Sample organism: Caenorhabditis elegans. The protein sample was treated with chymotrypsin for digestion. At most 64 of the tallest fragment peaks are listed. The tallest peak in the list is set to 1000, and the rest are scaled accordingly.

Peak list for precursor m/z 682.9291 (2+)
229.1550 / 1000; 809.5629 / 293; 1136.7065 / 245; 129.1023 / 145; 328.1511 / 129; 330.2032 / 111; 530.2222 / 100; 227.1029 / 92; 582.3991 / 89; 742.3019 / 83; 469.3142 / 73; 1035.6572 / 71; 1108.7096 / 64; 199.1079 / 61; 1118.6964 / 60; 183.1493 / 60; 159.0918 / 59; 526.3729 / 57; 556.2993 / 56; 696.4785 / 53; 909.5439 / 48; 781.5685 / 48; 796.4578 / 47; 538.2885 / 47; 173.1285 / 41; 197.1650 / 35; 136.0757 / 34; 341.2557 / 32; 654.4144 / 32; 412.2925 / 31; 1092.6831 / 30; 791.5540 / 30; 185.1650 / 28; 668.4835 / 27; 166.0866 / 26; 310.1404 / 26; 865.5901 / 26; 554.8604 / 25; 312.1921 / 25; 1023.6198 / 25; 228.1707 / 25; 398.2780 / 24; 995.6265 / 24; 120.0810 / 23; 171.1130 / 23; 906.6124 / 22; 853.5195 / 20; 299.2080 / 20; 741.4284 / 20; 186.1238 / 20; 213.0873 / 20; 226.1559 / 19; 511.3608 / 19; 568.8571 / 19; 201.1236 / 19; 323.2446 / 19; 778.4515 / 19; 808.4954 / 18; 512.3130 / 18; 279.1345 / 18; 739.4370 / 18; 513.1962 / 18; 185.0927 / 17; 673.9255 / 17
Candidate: KVLGKGLLPETPL
Confidence: 99%
Also possible: none
Error: -0.2 ppm
Intensity explained: 68%
Cleavages seen: 9 of 12
Protein: Large ribosomal subunit protein uL15 (rpl-27a, Q9BKU5)
Measured neutral mass: 1363.844 Da
Residues the ladder does not order: K1-V2, G6-L7, P12-L13
Labelled peaks: 171.11: int LG, 186.12: int GK, 199.11: int TP, 227.10: int PE, 228.17: b2, 229.16: y2, 299.21: int LGK, 310.14: int PET-H2O, 312.19: y3-H2O, 323.24: b3-H2O, 328.15: int PET, 330.20: y3, 341.26: b3, 398.28: b4, 412.29: int KGLL, 526.37: b5, 538.29: y5-H2O, 556.30: y5, 568.86: b11(2+), 668.48: a7, 673.93: precursor-H2O(2+), 696.48: b7, 781.57: a8, 791.55: b8-H2O, 809.56: b8, 906.61: b9, 1035.66: b10, 1108.71: a11, 1118.70: b11-H2O, 1136.71: b11